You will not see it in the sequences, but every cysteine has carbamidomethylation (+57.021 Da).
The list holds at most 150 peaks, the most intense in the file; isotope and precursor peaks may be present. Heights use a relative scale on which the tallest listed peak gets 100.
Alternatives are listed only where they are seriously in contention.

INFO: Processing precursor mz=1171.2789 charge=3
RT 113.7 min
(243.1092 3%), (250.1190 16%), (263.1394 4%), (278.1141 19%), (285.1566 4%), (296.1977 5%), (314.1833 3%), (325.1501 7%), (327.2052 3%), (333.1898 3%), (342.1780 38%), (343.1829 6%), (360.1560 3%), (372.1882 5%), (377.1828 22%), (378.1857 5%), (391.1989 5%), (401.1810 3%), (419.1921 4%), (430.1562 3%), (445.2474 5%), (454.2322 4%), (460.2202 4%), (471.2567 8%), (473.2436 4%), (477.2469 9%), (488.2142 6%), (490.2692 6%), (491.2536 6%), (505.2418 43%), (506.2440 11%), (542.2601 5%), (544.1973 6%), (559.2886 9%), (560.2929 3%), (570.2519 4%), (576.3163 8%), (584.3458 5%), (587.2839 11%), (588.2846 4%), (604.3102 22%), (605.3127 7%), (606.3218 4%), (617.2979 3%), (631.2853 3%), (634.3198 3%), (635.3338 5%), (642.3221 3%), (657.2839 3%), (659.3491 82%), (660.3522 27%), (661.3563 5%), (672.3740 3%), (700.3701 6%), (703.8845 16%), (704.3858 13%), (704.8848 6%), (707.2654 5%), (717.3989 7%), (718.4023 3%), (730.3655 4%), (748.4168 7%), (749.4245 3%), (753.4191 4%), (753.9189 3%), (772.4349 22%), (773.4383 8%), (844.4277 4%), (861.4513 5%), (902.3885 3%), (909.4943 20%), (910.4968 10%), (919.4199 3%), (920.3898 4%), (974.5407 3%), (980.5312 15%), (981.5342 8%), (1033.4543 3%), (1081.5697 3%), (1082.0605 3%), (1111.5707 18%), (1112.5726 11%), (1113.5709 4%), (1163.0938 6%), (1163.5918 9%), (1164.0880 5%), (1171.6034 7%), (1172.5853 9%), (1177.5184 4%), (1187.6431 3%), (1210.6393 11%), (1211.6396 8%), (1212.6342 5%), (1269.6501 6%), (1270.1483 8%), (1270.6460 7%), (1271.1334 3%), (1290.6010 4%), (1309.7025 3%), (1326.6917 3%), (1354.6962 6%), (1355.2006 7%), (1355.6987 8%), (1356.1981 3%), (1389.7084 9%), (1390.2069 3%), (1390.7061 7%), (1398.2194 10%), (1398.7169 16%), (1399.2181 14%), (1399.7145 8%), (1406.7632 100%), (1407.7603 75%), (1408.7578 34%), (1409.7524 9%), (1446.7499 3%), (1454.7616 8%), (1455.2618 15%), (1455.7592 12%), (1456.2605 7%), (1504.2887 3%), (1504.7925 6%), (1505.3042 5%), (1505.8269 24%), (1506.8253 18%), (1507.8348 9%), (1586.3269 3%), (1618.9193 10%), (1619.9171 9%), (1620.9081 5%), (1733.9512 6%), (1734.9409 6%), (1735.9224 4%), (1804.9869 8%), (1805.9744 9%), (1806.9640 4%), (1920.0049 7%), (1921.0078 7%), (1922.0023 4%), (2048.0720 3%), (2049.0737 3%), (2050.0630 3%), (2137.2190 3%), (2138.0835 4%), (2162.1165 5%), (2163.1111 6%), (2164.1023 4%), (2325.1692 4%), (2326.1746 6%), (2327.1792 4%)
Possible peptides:
1. NLNYVISGINVYNQDADIVPVVMAHLPAGTSAR - probable
Precursor error: +6.2 ppm; Bond coverage: 25 of 32; Neutral mass: 3510.815 Da; Order not fixed by the main ion series: N1-N3, N10-V11, P27-A28, G29-T30, S31-R33
Ion assignments: 243.1092 int(NQ), 250.1190 int(NY-CO), 263.1394 int(YV), 278.1141 int(NY), 285.1566 int(GIN), 296.1977 int(VPV), 314.1833 a3, 325.1501 b3-NH3, 327.2052 int(INV), 333.1898 y3, 342.1780 b3, 343.1829 b3 M+1, 372.1882 int(SGIN), 377.1828 int(NYV), 378.1857 int(NYV) M+1, 391.1989 int(LNY), 430.1562 int(QDAD), 473.2436 y5-H2O, 477.2469 a4, 488.2142 b4-NH3, 490.2692 int(LNYV), 491.2536 y5, 505.2418 b4, 506.2440 b4 M+1, 576.3163 a5, 587.2839 b5-NH3, 588.2846 b5-NH3 M+1, 604.3102 b5, 605.3127 b5 M+1, 606.3218 b5 M+2, 635.3338 int(PVVMAH), 642.3221 y7-NH3, 659.3491 y7, 660.3522 y7 M+1, 661.3563 y7 M+2, 700.3701 b6-NH3, 703.8845 y14^2, 704.3858 y14^2 M+1, 704.8848 y14^2 M+2, 717.3989 b6, 718.4023 b6 M+1, 753.4191 y15^2, 753.9189 y15^2 M+1, 772.4349 y8, 773.4383 y8 M+1, 844.4277 b8-NH3, 861.4513 b8, 909.4943 y9, 910.4968 y9 M+1, 974.5407 b9, 980.5312 y10, 981.5342 y10 M+1, 1081.5697 y21^2, 1111.5707 y11, 1112.5726 y11 M+1, 1113.5709 y11 M+2, 1163.0938 y22^2, 1163.5918 y22^2 M+1, 1164.0880 y22^2 M+2, 1187.6431 b11, 1210.6393 y12, 1211.6396 y12 M+1, 1212.6342 y12 M+2, 1269.6501 y24^2, 1270.1483 y24^2 M+1, 1270.6460 y24^2 M+2, 1309.7025 y13, 1354.6962 y26^2, 1355.2006 y26^2 M+1, 1355.6987 y26^2 M+2, 1356.1981 y26^2 M+3, 1389.7084 y27-NH3^2, 1390.2069 y27-NH3^2 M+1, 1390.7061 y27-NH3^2 M+2, 1398.2194 y27^2, 1398.7169 y27^2 M+1, 1399.2181 y27^2 M+2, 1399.7145 y27^2 M+3, 1406.7632 y14, 1407.7603 y14 M+1, 1408.7578 y14 M+2, 1409.7524 y14 M+3, 1446.7499 b13-H2O, 1454.7616 y28^2, 1455.2618 y28^2 M+1, 1455.7592 y28^2 M+2, 1456.2605 y28^2 M+3, 1504.2887 y29^2, 1504.7925 y29^2 M+1, 1505.3042 y29^2 M+2, 1505.8269 y15, 1506.8253 y15 M+1, 1507.8348 y15 M+2, 1618.9193 y16, 1619.9171 y16 M+1, 1620.9081 y16 M+2, 1733.9512 y17, 1734.9409 y17 M+1, 1804.9869 y18, 1920.0049 y19, 1921.0078 y19 M+1, 1922.0023 y19 M+2, 2048.0720 y20, 2049.0737 y20 M+1, 2050.0630 y20 M+2, 2162.1165 y21, 2163.1111 y21 M+1, 2164.1023 y21 M+2, 2325.1692 y22, 2326.1746 y22 M+1, 2327.1792 y22 M+2

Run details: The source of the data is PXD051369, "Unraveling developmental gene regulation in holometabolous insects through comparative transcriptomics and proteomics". In terms of species, the sample is from Bombyx mori. Sample details: material: whole animal; time: egg, freshly laid (white); stage: egg. The digestion used trypsin. Note that the data were acquired on Orbitrap Exploris 480 with HCD fragmentation.